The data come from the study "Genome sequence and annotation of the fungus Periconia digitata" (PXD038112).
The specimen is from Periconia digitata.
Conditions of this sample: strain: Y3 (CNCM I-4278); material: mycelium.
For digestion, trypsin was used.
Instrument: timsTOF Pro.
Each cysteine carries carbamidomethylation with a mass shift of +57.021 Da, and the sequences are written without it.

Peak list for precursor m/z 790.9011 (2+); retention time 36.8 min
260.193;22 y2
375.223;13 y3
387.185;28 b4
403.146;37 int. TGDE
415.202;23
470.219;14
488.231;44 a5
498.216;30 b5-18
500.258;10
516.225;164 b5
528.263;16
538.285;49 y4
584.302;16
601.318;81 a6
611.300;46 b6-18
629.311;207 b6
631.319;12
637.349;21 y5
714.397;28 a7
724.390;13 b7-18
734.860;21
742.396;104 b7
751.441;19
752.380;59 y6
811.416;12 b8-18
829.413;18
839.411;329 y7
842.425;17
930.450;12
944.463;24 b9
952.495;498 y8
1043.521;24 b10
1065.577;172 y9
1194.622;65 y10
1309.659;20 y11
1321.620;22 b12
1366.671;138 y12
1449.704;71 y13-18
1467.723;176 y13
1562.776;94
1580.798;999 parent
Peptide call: ITGDEIISDVYDLK
Confidence in the match: 99%
Modified residues: none
Formula: C70H113N15O26
Monoisotopic mass: 1579.7981 Da
Matched intensity: 93%
Bond coverage: 12 of 13
From protein: Translationally-controlled tumor protein homolog (PDIGIT_LOCUS9633, A0A9W4XQ00)
Precursor neutral mass: 1579.788 Da
Stretches of unproven order: L13-K14